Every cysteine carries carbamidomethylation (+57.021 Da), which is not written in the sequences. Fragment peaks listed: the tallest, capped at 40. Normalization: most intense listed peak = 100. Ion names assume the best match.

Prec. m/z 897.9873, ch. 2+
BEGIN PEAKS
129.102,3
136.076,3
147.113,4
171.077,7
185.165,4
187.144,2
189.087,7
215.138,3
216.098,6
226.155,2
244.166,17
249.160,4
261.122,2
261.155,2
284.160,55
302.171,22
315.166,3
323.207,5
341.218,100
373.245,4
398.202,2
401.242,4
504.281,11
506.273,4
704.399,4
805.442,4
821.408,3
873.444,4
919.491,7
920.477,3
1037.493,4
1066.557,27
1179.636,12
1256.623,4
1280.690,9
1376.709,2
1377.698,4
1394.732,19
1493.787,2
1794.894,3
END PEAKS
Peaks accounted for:
147.113,y1 +K
244.166,y2 +P
341.218,y3 +P
504.281,y4 +Y
704.399,y6 +SL
805.442,y7 +T
919.491,y8 +N
1066.557,y9 +F
1179.636,y10 +L
1280.690,y11 +T
1394.732,y12 +N
1493.787,y13 +V
189.087,b2 +ST
302.171,b3 +L
401.242,b4 +V
129.102,y1-H2O
226.155,y2-H2O
323.207,y3-H2O
1376.709,y12-H2O
1377.698,y12-NH3
171.077,b2-H2O
284.160,b3-H2O
373.245,a4
187.144,int TL-CO
215.138,int TL
216.098,int NT
261.122,int YP
315.166,int VNT
136.076,imm(Y)
Sequences that fit:
1. STLVNTLFNTSLYPPK | 0.99
Chemical formula: C83H131N19O25; Precursor mass error: +2.1 ppm; Intensity explained: 90%; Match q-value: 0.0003; Precursor neutral mass: 1793.960 Da; Order taken from the database: S1-T2, S11-L12

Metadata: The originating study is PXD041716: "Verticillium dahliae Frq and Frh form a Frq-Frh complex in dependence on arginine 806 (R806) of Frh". Species of origin: Verticillium dahliae JR2. The peptides result from digestion with trypsin. Acquired on Q Exactive HF. Charge deconvolution was applied to those fragments whose charge was readable.